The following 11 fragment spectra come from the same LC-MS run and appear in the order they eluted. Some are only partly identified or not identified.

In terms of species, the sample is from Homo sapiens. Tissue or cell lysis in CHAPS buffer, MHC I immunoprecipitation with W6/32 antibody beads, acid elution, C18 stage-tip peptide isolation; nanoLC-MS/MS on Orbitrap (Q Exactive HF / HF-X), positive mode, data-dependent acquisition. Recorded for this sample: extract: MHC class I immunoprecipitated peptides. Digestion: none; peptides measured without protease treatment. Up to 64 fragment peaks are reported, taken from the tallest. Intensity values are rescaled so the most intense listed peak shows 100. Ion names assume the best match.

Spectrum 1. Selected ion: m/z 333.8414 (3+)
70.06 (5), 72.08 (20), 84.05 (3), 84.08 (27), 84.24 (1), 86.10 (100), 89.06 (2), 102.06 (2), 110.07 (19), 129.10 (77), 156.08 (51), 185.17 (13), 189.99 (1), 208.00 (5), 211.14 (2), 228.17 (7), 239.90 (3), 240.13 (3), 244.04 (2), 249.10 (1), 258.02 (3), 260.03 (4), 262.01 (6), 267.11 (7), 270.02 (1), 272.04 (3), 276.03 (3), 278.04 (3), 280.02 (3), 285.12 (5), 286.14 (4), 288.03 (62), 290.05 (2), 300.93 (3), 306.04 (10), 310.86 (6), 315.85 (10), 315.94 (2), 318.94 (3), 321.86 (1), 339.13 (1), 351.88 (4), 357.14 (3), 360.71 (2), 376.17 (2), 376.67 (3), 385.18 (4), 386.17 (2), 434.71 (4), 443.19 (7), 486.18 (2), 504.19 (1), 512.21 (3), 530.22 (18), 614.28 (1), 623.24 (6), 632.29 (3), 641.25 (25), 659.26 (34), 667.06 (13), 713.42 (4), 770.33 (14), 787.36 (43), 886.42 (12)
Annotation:
y1 +H	156.08
y2 +E	285.12
y3 +T	386.17
y4 +G	443.19
y5 +S	530.22
y6 +E	659.26
y7 +K	787.36
y8 +V	886.42
y2-H2O	267.11
y5-H2O	512.21
y6-H2O	641.25
y7-NH3	770.33
y7-H2O 2+	385.18
y8-H2O 2+	434.71
a2	185.17
internal VK	228.17
immonium V	72.08
immonium E-H2O	84.05
immonium K-NH3	84.08
immonium L/I	86.10
immonium E	102.06
immonium H	110.07
Match: LVKESGTEH
Confidence in the match: high, 99%
Other possibilities: none found
Monoisotopic mass: 998.5033 Da | Mass error: -0.9 ppm | Observed mass: 998.502 Da

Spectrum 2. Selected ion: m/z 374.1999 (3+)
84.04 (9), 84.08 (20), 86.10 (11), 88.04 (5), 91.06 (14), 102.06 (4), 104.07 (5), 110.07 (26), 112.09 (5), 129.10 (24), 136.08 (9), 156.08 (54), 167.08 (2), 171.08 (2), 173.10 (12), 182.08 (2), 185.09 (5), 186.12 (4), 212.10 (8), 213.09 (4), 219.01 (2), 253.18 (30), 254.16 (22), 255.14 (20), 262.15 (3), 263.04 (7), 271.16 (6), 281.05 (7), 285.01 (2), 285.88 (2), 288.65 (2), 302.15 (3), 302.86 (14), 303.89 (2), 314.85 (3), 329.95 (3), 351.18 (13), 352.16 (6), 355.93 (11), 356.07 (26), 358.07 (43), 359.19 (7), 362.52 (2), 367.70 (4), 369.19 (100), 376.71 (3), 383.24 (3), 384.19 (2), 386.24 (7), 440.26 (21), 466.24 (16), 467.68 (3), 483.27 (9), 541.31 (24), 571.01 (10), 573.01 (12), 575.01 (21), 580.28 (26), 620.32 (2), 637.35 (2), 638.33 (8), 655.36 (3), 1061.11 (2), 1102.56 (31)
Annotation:
y1 +H	156.08
y2 +V	255.14
y3 +K	383.24
y4 +G	440.26
y5 +T	541.31
y5 2+	271.16
y6 +N	655.36
y7 2+ +P	376.71
b2 +RP	254.16
b3 +D	369.19
b4 +P	466.24
b5 +N	580.28
b9 2+	483.27
y5-H2O 2+	262.15
y6-H2O	637.35
y6-NH3	638.33
y7-H2O 2+	367.70
b3-H2O	351.18
b3-NH3	352.16
internal PD-CO	185.09
internal GK	186.12
internal PN	212.10
internal PD	213.09
internal TGKV	386.24
immonium K-NH3	84.08
immonium D	88.04
immonium H	110.07
immonium R-NH3	112.09
Match: RPDPNTGKVH
Confidence in the match: high, 99%
Other possibilities: none found
Monoisotopic mass: 1119.5785 Da | Mass error: -0.6 ppm | Observed mass: 1119.578 Da

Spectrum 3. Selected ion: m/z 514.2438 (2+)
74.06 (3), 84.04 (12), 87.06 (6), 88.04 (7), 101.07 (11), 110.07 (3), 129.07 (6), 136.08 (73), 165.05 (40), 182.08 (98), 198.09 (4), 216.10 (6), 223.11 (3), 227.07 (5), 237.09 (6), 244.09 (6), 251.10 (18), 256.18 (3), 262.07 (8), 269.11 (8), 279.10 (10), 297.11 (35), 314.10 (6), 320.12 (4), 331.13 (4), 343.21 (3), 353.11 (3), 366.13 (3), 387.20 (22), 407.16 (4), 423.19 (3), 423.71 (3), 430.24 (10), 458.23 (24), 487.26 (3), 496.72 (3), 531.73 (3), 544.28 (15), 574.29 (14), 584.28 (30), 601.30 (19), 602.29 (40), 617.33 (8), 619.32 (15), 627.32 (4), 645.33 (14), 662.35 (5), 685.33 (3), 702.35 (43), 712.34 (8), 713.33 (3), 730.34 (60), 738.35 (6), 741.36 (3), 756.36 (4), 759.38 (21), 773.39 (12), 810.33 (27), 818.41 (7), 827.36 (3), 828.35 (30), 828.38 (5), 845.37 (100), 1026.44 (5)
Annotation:
y1 +Y	182.08
y2 +S	269.11
b2 +RV	256.18
b3 +S	343.21
b4 +S	430.24
b5 +N	544.28
b6 +T	645.33
b7 +N	759.38
b8 2+ +S	423.71
y2-H2O	251.10
y3-NH3	366.13
b6-H2O	627.32
b7-H2O	741.36
a6	617.33
immonium T	74.06
immonium N	87.06
immonium Y	136.08
Match: RVSSNTNSY
Confidence in the match: high, 99%
Other possibilities: none found
Monoisotopic mass: 1026.4730 Da | Mass error: +0.0 ppm | Observed mass: 1026.473 Da
Probable second peptide in the scan: RTEAGSQDY (2+, m/z 513.73): y2 297.11, b3 387.20, b4 458.23, b6 602.29, b7 730.34, b8 845.37

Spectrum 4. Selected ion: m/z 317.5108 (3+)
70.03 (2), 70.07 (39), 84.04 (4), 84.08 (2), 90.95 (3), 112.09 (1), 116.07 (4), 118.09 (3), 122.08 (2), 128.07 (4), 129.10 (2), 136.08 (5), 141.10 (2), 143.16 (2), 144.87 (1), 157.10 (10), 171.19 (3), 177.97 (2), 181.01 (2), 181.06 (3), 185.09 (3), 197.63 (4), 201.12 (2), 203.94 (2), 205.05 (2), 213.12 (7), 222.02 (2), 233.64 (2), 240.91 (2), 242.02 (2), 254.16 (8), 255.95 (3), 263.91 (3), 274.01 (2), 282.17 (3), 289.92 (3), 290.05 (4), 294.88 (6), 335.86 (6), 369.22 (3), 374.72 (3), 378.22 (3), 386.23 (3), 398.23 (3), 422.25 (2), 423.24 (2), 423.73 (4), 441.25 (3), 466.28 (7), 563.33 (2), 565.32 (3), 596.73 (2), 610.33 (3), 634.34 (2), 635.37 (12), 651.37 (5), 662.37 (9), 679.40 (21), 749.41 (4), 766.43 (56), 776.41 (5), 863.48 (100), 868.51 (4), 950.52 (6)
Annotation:
y1 +P	116.07
y2 +P	213.12
y3 +R	369.22
y4 +P	466.28
y4 2+	233.64
y6 +SG	610.33
y7 +R	766.43
y8 +P	863.48
b2 +SP	185.09
y7-NH3	749.41
y7-H2O 2+	374.72
y8-H2O 2+	423.24
y8-NH3 2+	423.73
a2	157.10
precursor	950.52
internal PR	254.16
internal PRSGPR	651.37
immonium P	70.07
immonium R-NH3	112.09
Match: SPRSGPRPP
Confidence in the match: high, 98%
Other possibilities: none found
Monoisotopic mass: 949.5094 Da | Mass error: +1.3 ppm | Observed mass: 949.511 Da

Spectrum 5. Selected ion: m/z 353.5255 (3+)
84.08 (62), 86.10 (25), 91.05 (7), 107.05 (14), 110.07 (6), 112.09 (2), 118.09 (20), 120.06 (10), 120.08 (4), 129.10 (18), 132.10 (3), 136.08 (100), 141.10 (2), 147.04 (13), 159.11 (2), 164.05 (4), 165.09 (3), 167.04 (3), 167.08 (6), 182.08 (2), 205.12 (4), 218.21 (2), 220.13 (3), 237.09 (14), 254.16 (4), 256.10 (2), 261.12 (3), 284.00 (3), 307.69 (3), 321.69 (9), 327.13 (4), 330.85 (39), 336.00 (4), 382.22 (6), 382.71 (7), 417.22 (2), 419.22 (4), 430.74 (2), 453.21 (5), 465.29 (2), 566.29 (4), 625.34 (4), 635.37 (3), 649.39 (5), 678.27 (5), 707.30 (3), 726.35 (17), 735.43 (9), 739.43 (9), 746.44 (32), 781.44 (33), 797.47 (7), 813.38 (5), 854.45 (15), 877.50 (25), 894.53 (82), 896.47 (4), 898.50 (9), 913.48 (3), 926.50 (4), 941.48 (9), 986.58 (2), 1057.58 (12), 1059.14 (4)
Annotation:
y1 +V	118.09
y2 +S	205.12
b5 2+	321.69
b6 +P	739.43
b7 +D	854.45
b8 +S	941.48
b5-NH3	625.34
b7-NH3 2+	419.22
internal PRYPPD	726.35
immonium K-NH3	84.08
immonium R-NH3	112.09
immonium Y	136.08
Match: KPRYPPDSV
Confidence in the match: fairly high, 95%
Other possibilities: none found
Monoisotopic mass: 1057.5556 Da | Mass error: -0.9 ppm | Observed mass: 1057.555 Da

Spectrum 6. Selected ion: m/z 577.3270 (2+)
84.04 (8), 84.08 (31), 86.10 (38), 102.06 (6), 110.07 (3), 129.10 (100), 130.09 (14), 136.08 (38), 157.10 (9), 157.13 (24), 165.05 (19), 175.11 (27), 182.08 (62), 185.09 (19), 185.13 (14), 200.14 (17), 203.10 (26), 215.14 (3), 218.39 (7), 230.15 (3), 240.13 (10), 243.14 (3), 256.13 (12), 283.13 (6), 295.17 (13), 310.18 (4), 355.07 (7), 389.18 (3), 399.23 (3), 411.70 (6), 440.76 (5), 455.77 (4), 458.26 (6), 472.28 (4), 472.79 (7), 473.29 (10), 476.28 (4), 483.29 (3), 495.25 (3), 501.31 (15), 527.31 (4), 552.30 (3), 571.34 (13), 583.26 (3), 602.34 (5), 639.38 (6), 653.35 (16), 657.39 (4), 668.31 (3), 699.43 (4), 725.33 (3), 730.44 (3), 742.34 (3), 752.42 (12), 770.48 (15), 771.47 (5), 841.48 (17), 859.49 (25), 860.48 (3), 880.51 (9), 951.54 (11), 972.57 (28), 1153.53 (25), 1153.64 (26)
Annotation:
y1 +Y	182.08
y2 +L	295.17
y4 +KE	552.30
y5 +T	653.35
y6 +V	752.42
y7 +K	880.51
y7 2+	440.76
y8 +A	951.54
y8 2+	476.28
b2 +TT	203.10
b5 +AKV	501.31
b6 +T	602.34
b7 +K	730.44
b8 +E	859.49
b9 +L	972.57
b2-H2O	185.09
b3-H2O	256.13
b5-H2O	483.29
b8-H2O	841.48
a2	175.11
internal AK	200.14
internal EL-CO	215.14
internal TK	230.15
internal EL	243.14
internal VTKE	458.26
internal TKEL	472.28
immonium E-H2O	84.04
immonium K-NH3	84.08
immonium L/I	86.10
immonium E	102.06
immonium Y	136.08
Match: TTAKVTKELY
Confidence in the match: high, 99%
Other possibilities: none found
Monoisotopic mass: 1152.6390 Da | Mass error: +0.4 ppm | Observed mass: 1152.639 Da

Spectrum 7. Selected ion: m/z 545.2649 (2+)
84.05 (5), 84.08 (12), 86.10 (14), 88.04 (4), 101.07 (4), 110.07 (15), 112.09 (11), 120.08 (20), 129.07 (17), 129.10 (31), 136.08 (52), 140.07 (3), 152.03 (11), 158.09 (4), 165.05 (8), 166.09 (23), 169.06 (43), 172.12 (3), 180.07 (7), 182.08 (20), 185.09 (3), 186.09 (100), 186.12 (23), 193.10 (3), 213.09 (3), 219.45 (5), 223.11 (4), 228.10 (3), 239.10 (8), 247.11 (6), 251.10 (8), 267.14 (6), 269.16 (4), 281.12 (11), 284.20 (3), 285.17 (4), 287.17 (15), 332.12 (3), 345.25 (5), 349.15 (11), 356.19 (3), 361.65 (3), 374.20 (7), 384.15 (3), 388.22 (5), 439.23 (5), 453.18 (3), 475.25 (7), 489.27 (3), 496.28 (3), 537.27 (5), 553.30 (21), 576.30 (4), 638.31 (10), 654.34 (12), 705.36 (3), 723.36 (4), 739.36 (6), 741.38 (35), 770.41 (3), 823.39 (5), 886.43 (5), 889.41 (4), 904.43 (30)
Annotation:
y1 +F	166.09
y2 +T	267.14
y4 +KT	496.28
y5 +G	553.30
y6 +T	654.34
y7 +S	741.38
y8 +Y	904.43
b2 +GQ	186.09
b3 +Y	349.15
b8	823.39
y7-H2O	723.36
y8-H2O	886.43
b2-NH3	169.06
b3-NH3	332.12
a2	158.09
internal GK	186.12
internal YS-CO	223.11
internal YS	251.10
internal TGK-H2O	269.16
internal TGK	287.17
internal STGK	374.20
internal TGKT	388.22
immonium Q-NH3	84.05
immonium K-NH3	84.08
immonium Q	101.07
immonium F	120.08
immonium Y	136.08
Match: GQYSTGKTTF
Confidence in the match: high, 99%
Other possibilities: none found
Monoisotopic mass: 1088.5138 Da | Mass error: +1.3 ppm | Observed mass: 1088.515 Da

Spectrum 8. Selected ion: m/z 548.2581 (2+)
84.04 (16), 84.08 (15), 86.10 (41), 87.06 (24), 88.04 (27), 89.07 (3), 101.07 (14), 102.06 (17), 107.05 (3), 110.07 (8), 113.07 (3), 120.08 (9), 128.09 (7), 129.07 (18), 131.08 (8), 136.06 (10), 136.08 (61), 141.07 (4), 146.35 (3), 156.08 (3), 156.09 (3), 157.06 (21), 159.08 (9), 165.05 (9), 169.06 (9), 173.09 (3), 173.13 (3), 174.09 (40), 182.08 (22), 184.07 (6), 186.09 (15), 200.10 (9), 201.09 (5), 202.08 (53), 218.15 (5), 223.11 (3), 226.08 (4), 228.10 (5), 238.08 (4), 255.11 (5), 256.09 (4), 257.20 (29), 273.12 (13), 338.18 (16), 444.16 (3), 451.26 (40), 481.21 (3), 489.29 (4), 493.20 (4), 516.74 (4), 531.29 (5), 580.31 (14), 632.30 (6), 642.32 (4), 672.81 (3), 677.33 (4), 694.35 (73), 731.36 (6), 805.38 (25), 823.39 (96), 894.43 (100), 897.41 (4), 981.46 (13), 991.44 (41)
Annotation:
y1 +Y	182.08
y2 +R	338.18
y3 +L	451.26
y4 +E	580.31
y5 +N	694.35
y6 +E	823.39
y7 +A	894.43
y8 +S	981.46
b2 +NS	202.08
b3 +A	273.12
y5-NH3	677.33
y6-H2O	805.38
b2-H2O	184.07
b3-H2O	255.11
b3-NH3	256.09
b8-NH3	897.41
a1	87.06
a2	174.09
internal SA-CO	131.08
internal SA-H2O	141.07
internal SA	159.08
internal AE-CO	173.09
internal AE	201.09
immonium E-H2O	84.04
immonium L/I	86.10
immonium E	102.06
immonium Y	136.08
Match: NSAENELRY
Confidence in the match: high, 99%
Other possibilities: none found
Monoisotopic mass: 1094.4993 Da | Mass error: +2.2 ppm | Observed mass: 1094.502 Da

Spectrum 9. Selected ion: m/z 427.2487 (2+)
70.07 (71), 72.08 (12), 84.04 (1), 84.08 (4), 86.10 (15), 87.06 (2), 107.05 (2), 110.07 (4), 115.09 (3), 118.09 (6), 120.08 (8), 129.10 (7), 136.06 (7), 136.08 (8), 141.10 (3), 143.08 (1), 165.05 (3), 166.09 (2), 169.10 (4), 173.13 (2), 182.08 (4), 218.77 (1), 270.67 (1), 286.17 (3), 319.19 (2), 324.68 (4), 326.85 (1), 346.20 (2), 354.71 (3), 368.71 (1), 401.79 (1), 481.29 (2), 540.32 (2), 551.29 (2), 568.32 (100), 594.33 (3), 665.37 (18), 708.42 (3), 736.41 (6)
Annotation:
y1 +V	118.09
y3 +PA	286.17
b5	568.32
b6 +P	665.37
b7 +A	736.41
b7 2+	368.71
b5-NH3	551.29
b6-NH3 2+	324.68
a5	540.32
internal PA-CO	141.10
internal PA	169.10
internal PRLN	481.29
immonium P	70.07
immonium V	72.08
immonium L/I	86.10
immonium N	87.06
Match: SPRLNPAV
Confidence in the match: medium, 80%
Other possibilities: none found
Observed mass: 852.483 Da

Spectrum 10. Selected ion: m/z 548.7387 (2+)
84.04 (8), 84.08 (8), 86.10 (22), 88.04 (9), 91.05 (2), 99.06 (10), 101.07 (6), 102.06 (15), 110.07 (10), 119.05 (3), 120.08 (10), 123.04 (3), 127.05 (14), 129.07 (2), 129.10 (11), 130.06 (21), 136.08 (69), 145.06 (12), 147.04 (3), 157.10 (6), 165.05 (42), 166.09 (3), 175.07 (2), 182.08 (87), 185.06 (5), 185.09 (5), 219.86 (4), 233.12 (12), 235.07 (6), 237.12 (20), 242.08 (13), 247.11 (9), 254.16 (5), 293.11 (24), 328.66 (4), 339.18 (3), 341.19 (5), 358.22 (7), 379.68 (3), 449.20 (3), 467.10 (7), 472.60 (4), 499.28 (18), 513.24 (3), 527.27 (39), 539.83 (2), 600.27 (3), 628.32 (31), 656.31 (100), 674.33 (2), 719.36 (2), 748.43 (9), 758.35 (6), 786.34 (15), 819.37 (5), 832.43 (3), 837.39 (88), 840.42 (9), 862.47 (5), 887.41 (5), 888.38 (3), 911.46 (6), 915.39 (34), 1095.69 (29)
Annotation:
y1 +Y	182.08
y6	837.39
b2 +GS	145.06
b5 +DPR	513.24
b6 +S	600.27
b7 +W	786.34
b8 +E	915.39
y2-H2O	293.11
y6-H2O	819.37
b2-H2O	127.05
b3-H2O	242.08
b8-H2O 2+	449.20
a7	758.35
internal PRS	341.19
internal PRSW	527.27
internal PRSWE	656.31
immonium E-H2O	84.04
immonium D	88.04
immonium E	102.06
immonium Y	136.08
Match: GSDPRSWEY
Confidence in the match: high, 99%
Other possibilities: none found
Monoisotopic mass: 1095.4621 Da | Mass error: +0.6 ppm | Observed mass: 1095.463 Da

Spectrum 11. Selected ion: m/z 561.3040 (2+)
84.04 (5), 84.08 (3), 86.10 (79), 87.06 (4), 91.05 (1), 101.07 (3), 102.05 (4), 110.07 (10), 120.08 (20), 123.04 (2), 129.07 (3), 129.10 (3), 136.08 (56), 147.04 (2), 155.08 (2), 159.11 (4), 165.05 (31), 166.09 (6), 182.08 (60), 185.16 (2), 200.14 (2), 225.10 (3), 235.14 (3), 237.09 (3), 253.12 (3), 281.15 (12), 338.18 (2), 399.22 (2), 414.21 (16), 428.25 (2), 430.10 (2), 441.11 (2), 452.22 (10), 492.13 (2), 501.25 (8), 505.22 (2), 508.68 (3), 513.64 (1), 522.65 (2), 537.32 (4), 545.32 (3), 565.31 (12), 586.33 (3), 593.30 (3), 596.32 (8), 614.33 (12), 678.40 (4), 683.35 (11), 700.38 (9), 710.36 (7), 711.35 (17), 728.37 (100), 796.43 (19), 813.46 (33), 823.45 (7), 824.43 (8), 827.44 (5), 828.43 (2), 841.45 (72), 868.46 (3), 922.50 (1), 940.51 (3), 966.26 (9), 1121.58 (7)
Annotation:
y1 +Y	182.08
y2 +V	281.15
b3 +YLH	414.21
b4 +S	501.25
b5 +L	614.33
b6 +N	728.37
b7 +I	841.45
y7-H2O	827.44
y7-NH3	828.43
b5-H2O	596.32
b6-H2O	710.36
b6-NH3	711.35
b7-H2O	823.45
b7-NH3	824.43
a5	586.33
a6	700.38
a7	813.46
internal HS	225.10
internal LHS	338.18
internal SLNI	428.25
internal HSLN	452.22
immonium L/I	86.10
immonium N	87.06
immonium H	110.07
immonium Y	136.08
Match: YLHSLNIVY
Confidence in the match: high, 99%
Other possibilities: none found
Monoisotopic mass: 1120.5917 Da | Mass error: +1.6 ppm | Observed mass: 1120.593 Da